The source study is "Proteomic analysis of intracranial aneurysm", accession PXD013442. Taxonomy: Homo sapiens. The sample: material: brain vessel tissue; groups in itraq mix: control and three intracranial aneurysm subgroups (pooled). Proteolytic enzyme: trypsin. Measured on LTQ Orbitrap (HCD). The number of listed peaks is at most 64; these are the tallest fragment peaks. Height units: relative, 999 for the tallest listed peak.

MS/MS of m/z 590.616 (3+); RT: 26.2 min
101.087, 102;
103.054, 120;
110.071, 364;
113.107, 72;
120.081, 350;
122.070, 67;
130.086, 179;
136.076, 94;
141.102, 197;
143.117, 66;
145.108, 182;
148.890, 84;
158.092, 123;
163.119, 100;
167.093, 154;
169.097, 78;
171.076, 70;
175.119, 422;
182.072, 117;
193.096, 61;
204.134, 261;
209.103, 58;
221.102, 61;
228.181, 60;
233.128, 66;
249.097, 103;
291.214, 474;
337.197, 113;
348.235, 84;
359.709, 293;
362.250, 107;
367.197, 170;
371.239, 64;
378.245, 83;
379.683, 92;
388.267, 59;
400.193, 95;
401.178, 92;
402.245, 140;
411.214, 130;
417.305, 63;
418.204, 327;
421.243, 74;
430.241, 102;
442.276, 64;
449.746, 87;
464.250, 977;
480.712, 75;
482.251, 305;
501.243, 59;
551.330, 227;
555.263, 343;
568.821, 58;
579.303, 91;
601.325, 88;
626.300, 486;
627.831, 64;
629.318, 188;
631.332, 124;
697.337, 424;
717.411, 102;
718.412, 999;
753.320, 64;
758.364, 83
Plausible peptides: {"[iTRAQ4plex]-HEAFESDLAAHQDR": "very strong"}
Elemental formula: C72[13C]3H112N23[15N]O26; Observed mass: 1768.826 Da; Stretches of unproven order: H1-E2, S6-D7, Q12-D13
Annotated peaks:
- y1+, 175.119
- y3+, 418.204
- y4+, 555.263
- y5+, 626.300
- y6+, 697.337
- b2+, 411.214
- b3+, 482.251
- b4+, 629.318
- b5+, 758.364
- b5++, 379.683
- b7++, 480.712
- y1-NH3+, 158.092
- y3-H2O+, 400.193
- y3-NH3+, 401.178
- a4+, 601.325
- immonium H, 110.071
- immonium F, 120.081
- whole tag, 145.108